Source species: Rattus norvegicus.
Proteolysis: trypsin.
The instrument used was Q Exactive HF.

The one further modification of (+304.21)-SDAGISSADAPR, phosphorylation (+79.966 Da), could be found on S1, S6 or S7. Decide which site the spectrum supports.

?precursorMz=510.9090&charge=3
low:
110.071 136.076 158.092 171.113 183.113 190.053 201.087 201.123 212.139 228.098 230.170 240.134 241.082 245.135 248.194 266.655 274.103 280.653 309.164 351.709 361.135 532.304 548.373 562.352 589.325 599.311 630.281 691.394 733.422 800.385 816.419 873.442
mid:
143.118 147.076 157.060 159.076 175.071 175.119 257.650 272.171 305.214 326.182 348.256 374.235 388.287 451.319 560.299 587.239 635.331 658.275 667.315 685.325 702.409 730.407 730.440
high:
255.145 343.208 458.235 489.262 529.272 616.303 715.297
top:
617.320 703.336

Modified at S1: (+304.21)-S(+79.97)DAGISSADAPR. Fits S1, not S6: b2 at 587.239, y7 at 703.336 and b4 at 715.297. Evidence: y6 at 616.303, y7 at 703.336 and b4 at 715.297. Fits S1. Does not fit S7.

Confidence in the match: 99%
Matched peaks: 143.118 int. GI-CO, 147.076 int. SS-CO, 157.060 int. SS-H2O, 158.092 y1-NH3, 159.076 int. SA, 171.113 int. GI, 175.071 int. SS, 175.119 y1, 183.113 int. IS-H2O, 201.123 int. IS, 255.145 y2-NH3, 272.171 y2, 274.103 int. SAD, 305.214 whole tag, 326.182 y3-NH3, 343.208 y3, 361.135 int. SSAD, 458.235 y4, 489.262 b2-H3PO4, 529.272 y5, 560.299 b3-H3PO4, 587.239 b2, 616.303 y6, 617.320 b4-H3PO4, 630.281 a3, 658.275 b3, 685.325 y7-H2O, 703.336 y7, 715.297 b4, 730.407 b5-H3PO4, 816.419 y8, 873.442 y9